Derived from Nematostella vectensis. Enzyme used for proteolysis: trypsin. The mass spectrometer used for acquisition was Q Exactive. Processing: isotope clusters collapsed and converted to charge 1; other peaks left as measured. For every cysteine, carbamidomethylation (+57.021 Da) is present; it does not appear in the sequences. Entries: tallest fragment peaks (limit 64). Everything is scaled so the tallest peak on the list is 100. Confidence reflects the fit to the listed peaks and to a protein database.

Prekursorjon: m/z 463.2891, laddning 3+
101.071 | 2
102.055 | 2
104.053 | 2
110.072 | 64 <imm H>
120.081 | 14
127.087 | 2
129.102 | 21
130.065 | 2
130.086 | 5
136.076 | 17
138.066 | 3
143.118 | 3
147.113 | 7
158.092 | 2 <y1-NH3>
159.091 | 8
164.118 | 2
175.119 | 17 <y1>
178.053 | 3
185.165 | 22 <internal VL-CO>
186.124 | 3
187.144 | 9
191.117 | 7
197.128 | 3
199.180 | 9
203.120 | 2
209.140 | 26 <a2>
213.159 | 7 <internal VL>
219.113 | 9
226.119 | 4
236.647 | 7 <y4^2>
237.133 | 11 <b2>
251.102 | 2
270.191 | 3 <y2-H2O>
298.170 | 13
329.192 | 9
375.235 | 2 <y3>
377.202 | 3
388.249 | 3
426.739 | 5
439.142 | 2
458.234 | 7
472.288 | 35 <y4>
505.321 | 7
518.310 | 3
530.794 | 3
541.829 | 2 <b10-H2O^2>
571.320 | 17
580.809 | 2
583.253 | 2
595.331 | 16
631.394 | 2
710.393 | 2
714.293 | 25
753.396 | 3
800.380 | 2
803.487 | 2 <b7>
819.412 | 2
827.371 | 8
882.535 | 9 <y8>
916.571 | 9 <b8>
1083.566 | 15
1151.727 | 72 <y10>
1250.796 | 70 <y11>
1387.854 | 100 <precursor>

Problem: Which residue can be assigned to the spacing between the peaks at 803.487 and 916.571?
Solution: Peak-to-peak difference 113.084; matches leucine or isoleucine (L/I), residue mass 113.084.

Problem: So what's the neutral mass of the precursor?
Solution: First m/z − 1.00728, then × 3: 1386.845 Da.

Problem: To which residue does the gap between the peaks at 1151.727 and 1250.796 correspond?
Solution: The residue mass of valine (V) is 99.068, which matches the gap of 99.069.

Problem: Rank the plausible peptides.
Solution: HVLRPSLLPSLR
ID confidence: almost certain

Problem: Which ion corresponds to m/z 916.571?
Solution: That's b8 at m/z 916.571, in other words the first 8 residues (HVLRPSLL), charge 1+.

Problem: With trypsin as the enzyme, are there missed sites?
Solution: None.